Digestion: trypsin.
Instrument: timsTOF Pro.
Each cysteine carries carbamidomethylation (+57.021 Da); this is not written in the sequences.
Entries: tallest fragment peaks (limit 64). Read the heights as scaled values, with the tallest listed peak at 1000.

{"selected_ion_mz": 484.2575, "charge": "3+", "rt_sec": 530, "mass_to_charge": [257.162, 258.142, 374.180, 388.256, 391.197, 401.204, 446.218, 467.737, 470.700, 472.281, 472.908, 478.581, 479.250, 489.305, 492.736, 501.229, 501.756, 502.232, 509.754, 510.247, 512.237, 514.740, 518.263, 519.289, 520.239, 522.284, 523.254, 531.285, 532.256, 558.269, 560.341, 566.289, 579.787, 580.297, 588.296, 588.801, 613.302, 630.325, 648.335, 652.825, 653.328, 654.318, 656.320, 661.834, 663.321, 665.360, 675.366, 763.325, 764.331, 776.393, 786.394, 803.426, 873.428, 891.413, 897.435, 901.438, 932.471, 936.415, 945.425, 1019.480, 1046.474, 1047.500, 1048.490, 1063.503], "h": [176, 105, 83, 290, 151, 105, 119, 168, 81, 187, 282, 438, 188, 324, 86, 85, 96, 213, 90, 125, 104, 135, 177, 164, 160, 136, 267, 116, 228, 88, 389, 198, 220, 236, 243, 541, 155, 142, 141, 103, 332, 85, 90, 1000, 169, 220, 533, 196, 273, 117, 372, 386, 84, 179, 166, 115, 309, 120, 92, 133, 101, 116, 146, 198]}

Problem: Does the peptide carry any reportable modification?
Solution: No, none to report.

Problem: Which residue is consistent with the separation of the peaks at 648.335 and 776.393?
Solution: Taking the difference yields 128.058, in agreement with glutamine (Q), residue mass 128.059.

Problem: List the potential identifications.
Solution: KFDKEQDATLQK
Conf.: high
Alternatives: n/a

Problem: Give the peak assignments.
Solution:
y2-H2O+: 257.162
y2-NH3+: 258.142
y3+: 388.256
b3+: 391.197
int(DATL): 401.204
b7++: 446.218
y4-NH3+: 472.281
precursor-NH3+++: 478.581
y4+: 489.305
int(DKEQ): 501.229
b4+: 519.289
int(FDKE): 520.239
b9-H2O++: 523.254
b9++: 532.256
y5+: 560.341
b10-H2O++: 579.787
y10++: 588.296
b10++: 588.801
b5-H2O+: 630.325
b5+: 648.335
b11++: 652.825
y11-NH3++: 653.328
y11++: 661.834
y6+: 675.366
b6+: 776.393
y7-NH3+: 786.394
y7+: 803.426
b7+: 891.413
y8+: 932.471
b8-NH3+: 945.425
b9-NH3+: 1046.474
b9+: 1063.503

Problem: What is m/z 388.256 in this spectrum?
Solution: The identity of the m/z 388.256 peak is y3+: the last 3 residues (LQK), charge 1+.

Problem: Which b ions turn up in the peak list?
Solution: b3, b4, b5, b6, b7, b9, b10 and b11.